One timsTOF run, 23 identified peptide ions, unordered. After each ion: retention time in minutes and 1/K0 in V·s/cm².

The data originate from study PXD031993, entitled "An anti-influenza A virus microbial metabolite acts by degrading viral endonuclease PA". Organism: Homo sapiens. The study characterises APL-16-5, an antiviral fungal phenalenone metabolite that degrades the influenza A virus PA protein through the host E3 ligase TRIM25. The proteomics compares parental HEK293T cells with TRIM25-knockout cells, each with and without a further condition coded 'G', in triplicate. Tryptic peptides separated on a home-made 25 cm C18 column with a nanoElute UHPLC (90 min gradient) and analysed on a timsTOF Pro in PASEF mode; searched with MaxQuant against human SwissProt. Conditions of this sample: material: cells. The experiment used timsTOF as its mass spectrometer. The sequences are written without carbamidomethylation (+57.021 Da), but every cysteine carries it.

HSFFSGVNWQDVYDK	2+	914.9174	59.2	1.139
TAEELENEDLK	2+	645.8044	20.4	0.955
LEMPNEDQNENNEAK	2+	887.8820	19.3	1.055
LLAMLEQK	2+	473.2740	40.4	0.835
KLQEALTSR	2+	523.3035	10.3	0.877
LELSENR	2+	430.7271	14.1	0.795
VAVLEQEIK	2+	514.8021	32.1	0.880
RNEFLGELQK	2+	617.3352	29.7	0.946
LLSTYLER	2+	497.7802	37.4	0.855
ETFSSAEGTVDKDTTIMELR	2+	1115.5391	49.0	1.264
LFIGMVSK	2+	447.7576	46.5	0.798
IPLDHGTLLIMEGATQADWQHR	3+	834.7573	63.6	1.088
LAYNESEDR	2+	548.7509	10.5	0.883
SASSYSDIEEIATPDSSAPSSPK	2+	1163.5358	43.5	1.243
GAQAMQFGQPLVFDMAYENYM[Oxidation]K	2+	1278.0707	78.5	1.346
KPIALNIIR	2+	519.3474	36.0	0.883
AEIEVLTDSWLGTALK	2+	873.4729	82.4	1.128
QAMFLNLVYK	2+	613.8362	66.8	0.945
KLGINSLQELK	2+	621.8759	36.4	0.968
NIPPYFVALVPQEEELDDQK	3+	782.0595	79.6	0.939
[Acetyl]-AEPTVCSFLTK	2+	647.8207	64.4	0.951
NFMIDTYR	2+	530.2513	40.8	0.898
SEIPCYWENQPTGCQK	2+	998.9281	40.6	1.161